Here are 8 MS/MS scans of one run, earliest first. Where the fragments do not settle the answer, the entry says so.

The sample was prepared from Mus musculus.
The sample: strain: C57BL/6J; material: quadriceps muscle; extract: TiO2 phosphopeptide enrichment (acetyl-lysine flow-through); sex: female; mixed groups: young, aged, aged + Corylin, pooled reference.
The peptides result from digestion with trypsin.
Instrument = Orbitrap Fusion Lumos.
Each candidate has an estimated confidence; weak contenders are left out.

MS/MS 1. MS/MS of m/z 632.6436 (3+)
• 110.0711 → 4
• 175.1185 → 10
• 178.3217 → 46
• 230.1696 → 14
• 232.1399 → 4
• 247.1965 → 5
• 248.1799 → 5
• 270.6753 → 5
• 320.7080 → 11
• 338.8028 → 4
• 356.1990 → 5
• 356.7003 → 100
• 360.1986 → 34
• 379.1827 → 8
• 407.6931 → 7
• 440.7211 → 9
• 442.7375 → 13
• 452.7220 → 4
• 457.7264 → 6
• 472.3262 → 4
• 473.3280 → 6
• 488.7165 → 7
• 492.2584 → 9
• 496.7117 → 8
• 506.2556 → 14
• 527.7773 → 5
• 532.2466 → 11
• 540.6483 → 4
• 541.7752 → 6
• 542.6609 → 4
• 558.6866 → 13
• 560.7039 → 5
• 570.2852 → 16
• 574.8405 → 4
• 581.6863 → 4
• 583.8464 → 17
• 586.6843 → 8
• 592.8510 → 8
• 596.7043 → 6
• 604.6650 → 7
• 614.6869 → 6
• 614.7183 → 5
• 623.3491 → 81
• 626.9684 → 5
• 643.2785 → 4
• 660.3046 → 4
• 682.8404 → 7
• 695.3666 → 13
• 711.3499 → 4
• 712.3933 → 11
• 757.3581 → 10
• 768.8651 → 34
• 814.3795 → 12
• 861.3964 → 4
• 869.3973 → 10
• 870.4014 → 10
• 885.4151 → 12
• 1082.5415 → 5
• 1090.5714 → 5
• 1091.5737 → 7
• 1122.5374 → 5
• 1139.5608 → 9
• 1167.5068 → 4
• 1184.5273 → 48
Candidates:
- (+229.16)-GPRGDP(+15.99)GEAGPQGDQGR	moderate, 70%
Assigned peaks: 356.70 [b5++], 1184.53 [y12+], 360.20 [y3+], 768.87 [b14++], 570.29 [b10++], 230.17 [intact tag], 506.26 [b8++], 695.37 [b5-NH3+], 885.42 [y9+], 814.38 [y8+], 532.25 [y5+], 712.39 [b5+], 757.36 [y7+], 175.12 [y1+], 1139.56 [b10+], 379.18 [y7++], 682.84 [b12++], 407.69 [y8++], 541.78 [b9++], 626.97 [p-NH3+++], 1082.54 [b9+], 270.68 [b3++], 1122.54 [b10-NH3+], 861.40 [b16++], 643.28 [y6-NH3+], 660.30 [y6+], 232.14 [y2+], 1167.51 [y12-NH3+], 711.35 [b13++]

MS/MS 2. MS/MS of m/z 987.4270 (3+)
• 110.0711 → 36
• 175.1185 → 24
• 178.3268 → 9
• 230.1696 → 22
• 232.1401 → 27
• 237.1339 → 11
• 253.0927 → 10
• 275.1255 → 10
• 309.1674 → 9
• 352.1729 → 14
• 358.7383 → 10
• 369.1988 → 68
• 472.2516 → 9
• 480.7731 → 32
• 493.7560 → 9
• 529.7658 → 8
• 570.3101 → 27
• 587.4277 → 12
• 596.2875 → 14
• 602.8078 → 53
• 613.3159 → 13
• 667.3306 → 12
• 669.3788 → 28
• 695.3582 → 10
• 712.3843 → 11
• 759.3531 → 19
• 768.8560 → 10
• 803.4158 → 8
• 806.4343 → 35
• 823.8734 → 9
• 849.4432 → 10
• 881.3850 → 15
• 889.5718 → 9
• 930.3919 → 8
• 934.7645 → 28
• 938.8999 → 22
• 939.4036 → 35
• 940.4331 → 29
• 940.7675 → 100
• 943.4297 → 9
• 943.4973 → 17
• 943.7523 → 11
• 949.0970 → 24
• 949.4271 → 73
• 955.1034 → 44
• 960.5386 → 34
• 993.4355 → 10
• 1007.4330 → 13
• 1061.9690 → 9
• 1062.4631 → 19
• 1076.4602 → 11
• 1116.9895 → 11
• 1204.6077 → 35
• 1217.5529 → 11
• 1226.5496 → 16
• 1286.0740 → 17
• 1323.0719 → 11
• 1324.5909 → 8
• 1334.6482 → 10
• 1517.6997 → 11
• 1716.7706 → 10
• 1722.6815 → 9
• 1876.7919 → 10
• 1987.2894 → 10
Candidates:
- (+229.16)-K(+229.16)EEDEDES(+79.97)DEDDHHVSRHGR as its M+1 isotope	very strong, 99%
Assigned peaks: 369.20 [y3+], 602.81 [b6++], 110.07 [H immonium], 939.40 [b12-H3PO4++ 13C], 1204.61 [b6+], 960.54 [b4+], 480.77 [b4++], 232.14 [y2+], 175.12 [y1+], 938.90 [b12-H3PO4++], 230.17 [intact tag], 759.35 [b9-H3PO4++], 881.39 [b11-H3PO4++], 352.17 [y3-NH3+], 1007.43 [b13-H3PO4++], 587.43 [b1+], 667.33 [b7++], 1517.70 [b9-H3PO4+], 1876.79 [b12-H3PO4+], 358.74 [b2++], 823.87 [b10-H3PO4++]

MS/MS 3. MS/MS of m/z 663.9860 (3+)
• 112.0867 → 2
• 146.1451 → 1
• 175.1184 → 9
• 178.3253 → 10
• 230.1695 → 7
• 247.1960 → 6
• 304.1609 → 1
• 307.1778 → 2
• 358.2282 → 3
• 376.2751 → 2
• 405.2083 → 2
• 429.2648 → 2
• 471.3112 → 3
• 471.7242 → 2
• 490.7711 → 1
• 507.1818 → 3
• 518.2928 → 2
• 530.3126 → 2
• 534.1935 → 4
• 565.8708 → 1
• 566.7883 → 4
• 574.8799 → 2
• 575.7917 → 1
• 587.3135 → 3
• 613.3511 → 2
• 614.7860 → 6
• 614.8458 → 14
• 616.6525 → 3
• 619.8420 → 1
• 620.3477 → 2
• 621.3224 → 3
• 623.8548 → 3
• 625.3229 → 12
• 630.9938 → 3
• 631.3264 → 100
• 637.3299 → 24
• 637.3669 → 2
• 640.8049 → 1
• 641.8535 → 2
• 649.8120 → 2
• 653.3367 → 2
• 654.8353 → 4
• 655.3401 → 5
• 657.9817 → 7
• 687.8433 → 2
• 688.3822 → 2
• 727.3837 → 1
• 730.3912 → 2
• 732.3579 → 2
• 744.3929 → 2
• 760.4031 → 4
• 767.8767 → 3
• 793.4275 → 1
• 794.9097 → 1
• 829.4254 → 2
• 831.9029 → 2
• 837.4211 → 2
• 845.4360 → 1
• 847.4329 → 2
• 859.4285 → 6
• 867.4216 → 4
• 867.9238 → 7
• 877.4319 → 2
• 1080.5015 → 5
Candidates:
- (+229.16)-QATT(+79.97)Q(+0.98)SSSQRSLTER	strong, 90%
Assigned peaks: 631.33 [p-H3PO4+++], 175.12 [y1+], 230.17 [intact tag], 657.98 [p-H2O+++], 859.43 [b14-H3PO4++], 566.79 [y10-H2O++], 767.88 [y14-H3PO4++], 358.23 [b1+], 587.31 [y5-H2O+], 429.26 [b2+], 687.84 [b11-H3PO4++], 732.36 [y13-H3PO4++], 518.29 [y4+], 530.31 [b3+], 405.21 [y3+], 829.43 [b6-H3PO4+], 112.09 [R-NH3 immonium], 613.35 [b4-H3PO4+], 744.39 [y6-NH3+], 575.79 [y10++], 794.91 [b13-H3PO4++], 304.16 [y2+]

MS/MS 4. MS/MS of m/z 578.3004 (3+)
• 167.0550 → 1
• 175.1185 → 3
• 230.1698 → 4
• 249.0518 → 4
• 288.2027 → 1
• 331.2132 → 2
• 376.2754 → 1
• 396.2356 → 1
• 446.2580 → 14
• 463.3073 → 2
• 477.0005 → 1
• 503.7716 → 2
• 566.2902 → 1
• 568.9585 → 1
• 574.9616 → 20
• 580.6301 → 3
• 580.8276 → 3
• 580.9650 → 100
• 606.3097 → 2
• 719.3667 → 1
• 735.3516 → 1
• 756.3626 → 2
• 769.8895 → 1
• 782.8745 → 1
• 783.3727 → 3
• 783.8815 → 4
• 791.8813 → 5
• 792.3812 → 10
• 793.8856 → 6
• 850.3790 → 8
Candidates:
- (+229.16)-SFLC(+45.99)DTEREK(+229.16) as its M+1 isotope	moderate, 70%
Assigned peaks: 446.26 [y5++], 230.17 [intact tag], 503.77 [y6++], 331.21 [y3++], 376.28 [y1+]

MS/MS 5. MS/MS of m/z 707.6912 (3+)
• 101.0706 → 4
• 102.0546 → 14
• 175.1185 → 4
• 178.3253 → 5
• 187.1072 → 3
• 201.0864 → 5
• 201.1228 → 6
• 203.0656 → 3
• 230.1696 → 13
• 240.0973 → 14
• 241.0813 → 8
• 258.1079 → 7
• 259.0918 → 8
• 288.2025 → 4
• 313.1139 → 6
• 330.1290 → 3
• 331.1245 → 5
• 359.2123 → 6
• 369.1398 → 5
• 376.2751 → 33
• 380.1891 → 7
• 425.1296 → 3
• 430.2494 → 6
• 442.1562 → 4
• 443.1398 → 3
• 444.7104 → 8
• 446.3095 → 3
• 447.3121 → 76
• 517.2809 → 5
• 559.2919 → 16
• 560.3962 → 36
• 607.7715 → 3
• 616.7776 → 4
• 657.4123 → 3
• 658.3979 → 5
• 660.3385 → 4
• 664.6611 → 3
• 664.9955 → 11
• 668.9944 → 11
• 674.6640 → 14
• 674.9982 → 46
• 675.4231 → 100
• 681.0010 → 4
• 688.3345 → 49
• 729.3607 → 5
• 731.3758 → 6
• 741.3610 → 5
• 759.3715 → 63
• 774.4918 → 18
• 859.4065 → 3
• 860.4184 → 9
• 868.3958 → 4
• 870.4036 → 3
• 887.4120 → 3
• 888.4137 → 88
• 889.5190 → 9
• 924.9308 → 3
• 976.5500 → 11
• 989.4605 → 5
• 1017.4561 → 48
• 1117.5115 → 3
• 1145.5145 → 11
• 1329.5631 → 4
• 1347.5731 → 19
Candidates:
- (+229.16)-Q(+0.98)AEEAEEQANTNLSK(+229.16)	very strong, 99%
Assigned peaks: 888.41 [b6+], 759.37 [b5+], 688.33 [b4+], 1017.46 [b7+], 376.28 [y1+], 559.29 [b3+], 102.05 [E immonium], 230.17 [intact tag], 1145.51 [b8+], 860.42 [a6+], 359.21 [b1+], 731.38 [a5+], 430.25 [b2+], 741.36 [b5-H2O+], 989.46 [a7+], 660.34 [a4+], 101.07 [Q immonium], 870.40 [b6-H2O+], 330.13 [int. AEE]

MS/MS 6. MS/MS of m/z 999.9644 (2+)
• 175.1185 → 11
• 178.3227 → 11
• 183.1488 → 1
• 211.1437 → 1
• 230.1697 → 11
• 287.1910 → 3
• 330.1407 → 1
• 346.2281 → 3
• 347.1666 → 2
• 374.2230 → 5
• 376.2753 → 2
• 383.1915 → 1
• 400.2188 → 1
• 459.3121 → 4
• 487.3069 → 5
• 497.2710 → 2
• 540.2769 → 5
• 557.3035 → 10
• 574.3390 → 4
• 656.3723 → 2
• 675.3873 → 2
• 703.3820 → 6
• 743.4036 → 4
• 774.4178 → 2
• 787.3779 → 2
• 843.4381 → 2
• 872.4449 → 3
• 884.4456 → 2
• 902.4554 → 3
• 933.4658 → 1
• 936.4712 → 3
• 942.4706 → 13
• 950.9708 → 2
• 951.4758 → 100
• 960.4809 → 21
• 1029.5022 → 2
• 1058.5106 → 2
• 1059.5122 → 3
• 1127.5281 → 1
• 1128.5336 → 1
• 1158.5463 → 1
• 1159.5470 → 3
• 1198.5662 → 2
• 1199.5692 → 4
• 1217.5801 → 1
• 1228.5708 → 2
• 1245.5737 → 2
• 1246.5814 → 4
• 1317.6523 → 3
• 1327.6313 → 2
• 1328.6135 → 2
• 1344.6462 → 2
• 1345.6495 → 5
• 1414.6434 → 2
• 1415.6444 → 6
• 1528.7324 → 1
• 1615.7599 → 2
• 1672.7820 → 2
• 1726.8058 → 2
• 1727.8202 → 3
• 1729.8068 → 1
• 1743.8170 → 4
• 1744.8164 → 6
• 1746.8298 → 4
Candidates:
- (+229.16)-GSISEAS(+79.97)GEESVPLGDR	very strong, 99%
Assigned peaks: 230.17 [intact tag], 175.12 [y1+], 557.30 [y5+], 703.38 [b5+], 487.31 [b3+], 374.22 [b2+], 540.28 [y5-NH3+], 459.31 [a3+], 574.34 [b4+], 743.40 [y7+], 287.19 [b1+], 872.44 [y8+], 346.23 [a2+], 1245.57 [b11-H3PO4+], 843.44 [b7-H3PO4+], 1198.57 [y12-H3PO4+], 1414.64 [y14-H3PO4+], 774.42 [b6+], 675.39 [a5+], 1029.50 [b9-H3PO4+], 1344.65 [b12-H3PO4+], 656.37 [y6+], 347.17 [y3+], 1058.51 [y10+], 950.97 [p-H3PO4++], 383.19 [int. PLGD], 1128.53 [y11-H3PO4+ 13C], 330.14 [y3-NH3+], 1158.55 [b10-H3PO4+], 1127.53 [y11-H3PO4+]

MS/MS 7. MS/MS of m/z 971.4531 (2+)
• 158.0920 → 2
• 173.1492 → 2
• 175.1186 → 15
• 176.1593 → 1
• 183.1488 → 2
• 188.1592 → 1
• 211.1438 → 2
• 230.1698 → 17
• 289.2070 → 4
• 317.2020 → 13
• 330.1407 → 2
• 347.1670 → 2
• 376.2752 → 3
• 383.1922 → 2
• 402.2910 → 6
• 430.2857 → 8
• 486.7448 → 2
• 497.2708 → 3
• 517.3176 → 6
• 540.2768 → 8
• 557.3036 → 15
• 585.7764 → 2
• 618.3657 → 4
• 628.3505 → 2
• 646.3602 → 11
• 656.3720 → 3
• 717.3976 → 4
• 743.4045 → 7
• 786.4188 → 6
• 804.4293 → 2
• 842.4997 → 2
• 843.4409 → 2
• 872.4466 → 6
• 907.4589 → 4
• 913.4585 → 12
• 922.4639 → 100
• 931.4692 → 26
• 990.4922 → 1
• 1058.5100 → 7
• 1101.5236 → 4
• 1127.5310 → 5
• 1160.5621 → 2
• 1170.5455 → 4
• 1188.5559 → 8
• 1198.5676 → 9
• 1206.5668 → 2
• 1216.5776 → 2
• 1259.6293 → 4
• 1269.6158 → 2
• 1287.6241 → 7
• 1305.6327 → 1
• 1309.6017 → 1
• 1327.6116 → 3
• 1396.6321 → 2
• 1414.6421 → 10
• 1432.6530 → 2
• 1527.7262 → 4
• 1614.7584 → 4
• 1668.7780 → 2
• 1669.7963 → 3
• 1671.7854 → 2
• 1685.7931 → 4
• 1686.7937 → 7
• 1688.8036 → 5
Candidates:
- (+229.16)-SISEAS(+79.97)GEESVPLGDR	very strong, 99%
Assigned peaks: 922.46 [p-H3PO4++], 230.17 [intact tag], 557.30 [y5+], 175.12 [y1+], 317.20 [b1+], 646.36 [b4+], 1414.64 [y14-H3PO4+], 1198.57 [y12-H3PO4+], 1188.56 [b10-H3PO4+], 430.29 [b2+], 540.28 [y5-NH3+], 743.40 [y7+], 1058.51 [y10+], 1287.62 [b11-H3PO4+], 517.32 [b3+], 786.42 [b6-H3PO4+], 402.29 [a2+], 872.45 [y8+], 1127.53 [y11-H3PO4+], 717.40 [b5+], 1101.52 [b9-H3PO4+], 618.37 [a4+], 289.21 [a1+], 1527.73 [y15-H3PO4+], 1327.61 [y13-H3PO4+], 1669.80 [b15-H3PO4+], 656.37 [y6+], 330.14 [y3-NH3+], 383.19 [int. PLGD], 347.17 [y3+], 183.15 [int. PL-CO], 628.35 [b4-H2O+], 211.14 [int. PL], 158.09 [y1-NH3+], 843.44 [b7-H3PO4+]

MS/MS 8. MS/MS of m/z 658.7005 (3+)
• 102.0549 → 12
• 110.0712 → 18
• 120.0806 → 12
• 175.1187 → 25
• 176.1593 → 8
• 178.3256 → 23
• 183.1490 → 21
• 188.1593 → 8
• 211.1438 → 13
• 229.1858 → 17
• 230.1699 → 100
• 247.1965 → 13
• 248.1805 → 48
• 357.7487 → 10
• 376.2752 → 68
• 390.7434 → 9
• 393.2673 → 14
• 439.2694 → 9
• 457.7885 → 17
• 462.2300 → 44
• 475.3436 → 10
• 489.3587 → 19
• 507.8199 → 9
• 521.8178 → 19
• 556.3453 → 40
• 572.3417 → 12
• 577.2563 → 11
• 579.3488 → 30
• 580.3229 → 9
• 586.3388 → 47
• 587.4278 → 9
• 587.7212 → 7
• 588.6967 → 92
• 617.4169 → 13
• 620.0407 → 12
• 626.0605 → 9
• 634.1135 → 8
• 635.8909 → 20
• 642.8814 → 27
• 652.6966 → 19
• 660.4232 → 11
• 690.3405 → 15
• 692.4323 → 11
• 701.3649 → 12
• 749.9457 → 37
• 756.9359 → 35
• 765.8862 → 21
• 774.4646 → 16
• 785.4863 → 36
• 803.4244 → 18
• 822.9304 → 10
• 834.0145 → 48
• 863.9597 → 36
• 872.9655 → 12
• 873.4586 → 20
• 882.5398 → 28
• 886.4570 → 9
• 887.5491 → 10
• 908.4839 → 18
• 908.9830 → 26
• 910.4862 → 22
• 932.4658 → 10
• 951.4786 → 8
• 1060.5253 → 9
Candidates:
- SRK(+229.16)IAEQELLDASER	very strong, 99%
Assigned peaks: 230.17 [intact tag], 586.34 [b8++], 462.23 [y4+], 756.94 [b11++], 642.88 [b9++], 175.12 [y1+], 521.82 [b7++], 652.70 [p-H2O+++], 803.42 [y7+], 457.79 [b6++], 690.34 [y6+], 393.27 [b5++], 102.05 [E immonium], 577.26 [y5+], 932.47 [y8+], 357.75 [b4++], 1060.53 [y9+]